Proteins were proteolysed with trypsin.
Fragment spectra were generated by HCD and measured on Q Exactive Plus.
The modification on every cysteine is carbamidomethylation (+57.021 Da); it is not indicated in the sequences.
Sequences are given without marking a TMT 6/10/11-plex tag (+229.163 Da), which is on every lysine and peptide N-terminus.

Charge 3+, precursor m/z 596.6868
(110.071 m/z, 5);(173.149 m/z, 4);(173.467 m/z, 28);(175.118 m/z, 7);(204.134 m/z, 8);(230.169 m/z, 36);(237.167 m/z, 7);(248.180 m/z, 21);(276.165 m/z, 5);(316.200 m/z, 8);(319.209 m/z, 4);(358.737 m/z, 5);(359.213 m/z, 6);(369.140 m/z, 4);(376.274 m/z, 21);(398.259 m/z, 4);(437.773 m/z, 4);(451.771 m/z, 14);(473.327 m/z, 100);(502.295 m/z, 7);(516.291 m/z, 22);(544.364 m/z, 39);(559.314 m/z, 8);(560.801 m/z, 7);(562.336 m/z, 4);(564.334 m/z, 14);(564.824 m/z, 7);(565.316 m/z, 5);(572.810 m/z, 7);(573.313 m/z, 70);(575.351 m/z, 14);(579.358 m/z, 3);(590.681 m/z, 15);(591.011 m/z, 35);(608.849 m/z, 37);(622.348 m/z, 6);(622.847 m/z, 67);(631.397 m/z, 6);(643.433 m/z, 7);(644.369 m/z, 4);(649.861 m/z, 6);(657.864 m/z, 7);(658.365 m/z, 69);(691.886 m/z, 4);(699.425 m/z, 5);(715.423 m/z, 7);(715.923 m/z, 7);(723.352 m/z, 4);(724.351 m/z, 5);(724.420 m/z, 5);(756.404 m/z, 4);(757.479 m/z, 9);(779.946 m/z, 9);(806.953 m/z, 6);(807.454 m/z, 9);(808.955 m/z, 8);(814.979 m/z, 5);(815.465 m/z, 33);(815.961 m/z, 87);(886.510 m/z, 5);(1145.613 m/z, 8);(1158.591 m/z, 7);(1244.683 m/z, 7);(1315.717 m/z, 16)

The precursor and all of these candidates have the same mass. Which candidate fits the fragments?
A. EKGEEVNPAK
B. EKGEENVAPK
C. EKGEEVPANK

Candidate B: EKGEENVAPK.

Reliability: 99%
Identified fragments: 230.169 tag ion; 237.167 y2^2; 358.737 b2^2; 359.213 b1; 376.274 y1; 451.771 b4^2; 473.327 y2; 516.291 b5^2; 544.364 y3; 573.313 b6^2; 590.681 parent-H2O^3; 591.011 parent-NH3^3; 622.847 b7^2; 643.433 y4; 658.365 b8^2; 715.423 y9^2; 715.923 y9^2 isotope; 757.479 y5; 886.510 y6; 1145.613 b6; 1244.683 b7; 1315.717 b8